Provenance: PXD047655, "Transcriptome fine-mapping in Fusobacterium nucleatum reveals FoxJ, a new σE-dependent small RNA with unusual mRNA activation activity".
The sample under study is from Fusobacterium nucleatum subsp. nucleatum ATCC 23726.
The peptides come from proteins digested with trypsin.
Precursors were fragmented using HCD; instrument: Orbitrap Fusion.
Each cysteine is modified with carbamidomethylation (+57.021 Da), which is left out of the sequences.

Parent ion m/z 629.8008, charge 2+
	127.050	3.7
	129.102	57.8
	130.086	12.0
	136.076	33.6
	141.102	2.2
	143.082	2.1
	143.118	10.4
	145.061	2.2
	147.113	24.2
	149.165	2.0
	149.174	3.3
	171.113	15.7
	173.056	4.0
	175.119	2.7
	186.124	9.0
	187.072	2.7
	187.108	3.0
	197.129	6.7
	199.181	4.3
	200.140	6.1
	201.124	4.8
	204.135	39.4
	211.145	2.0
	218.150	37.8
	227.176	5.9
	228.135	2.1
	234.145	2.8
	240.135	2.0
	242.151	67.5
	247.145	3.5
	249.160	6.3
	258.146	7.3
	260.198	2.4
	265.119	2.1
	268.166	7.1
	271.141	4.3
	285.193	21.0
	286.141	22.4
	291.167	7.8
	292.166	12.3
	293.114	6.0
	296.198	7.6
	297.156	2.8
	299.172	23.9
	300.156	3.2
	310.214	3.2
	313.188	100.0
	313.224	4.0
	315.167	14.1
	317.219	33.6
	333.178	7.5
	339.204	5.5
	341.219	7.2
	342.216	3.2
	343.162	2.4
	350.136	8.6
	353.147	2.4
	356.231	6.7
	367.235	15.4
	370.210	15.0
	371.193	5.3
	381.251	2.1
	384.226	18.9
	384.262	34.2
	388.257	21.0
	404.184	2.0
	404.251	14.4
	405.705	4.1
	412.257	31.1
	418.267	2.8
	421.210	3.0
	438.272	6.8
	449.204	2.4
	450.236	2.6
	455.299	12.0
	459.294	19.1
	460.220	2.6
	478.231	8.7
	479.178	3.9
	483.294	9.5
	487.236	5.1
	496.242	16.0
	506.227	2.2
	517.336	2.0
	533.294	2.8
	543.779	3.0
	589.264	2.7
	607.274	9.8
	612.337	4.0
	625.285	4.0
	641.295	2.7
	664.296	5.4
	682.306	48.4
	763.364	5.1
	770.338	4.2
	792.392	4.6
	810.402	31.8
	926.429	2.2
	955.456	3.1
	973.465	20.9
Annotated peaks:
y1: 147.113
y2: 204.135
y3: 333.178
y4: 496.242
y5: 625.285
y6: 682.306
y7: 810.402
y7(2+): 405.705
y8: 973.465
y8(2+): 487.236
y9(2+): 543.779
b2: 173.056
b3: 286.141
b4: 449.204
b7: 763.364
b8: 926.429
y1-H2O: 129.102
y1-NH3: 130.086
y2-H2O: 186.124
y2-NH3: 187.108
y3-H2O: 315.167
y4-H2O: 478.231
y5-H2O: 607.274
y6-H2O: 664.296
y7-H2O: 792.392
y8-H2O: 955.456
a2: 145.061
a3: 258.146
a4: 421.210
GEY internal: 350.136
GEYE internal: 479.178
immonium Y: 136.076
Top hit: GDIYKGEYEGK
Confidence in the match: secure
Share of listed intensity explained: 38%; Source protein: Methionine--tRNA ligase (metG, Q8RE57); Location: 115-125; Observed mass: 1257.587 Da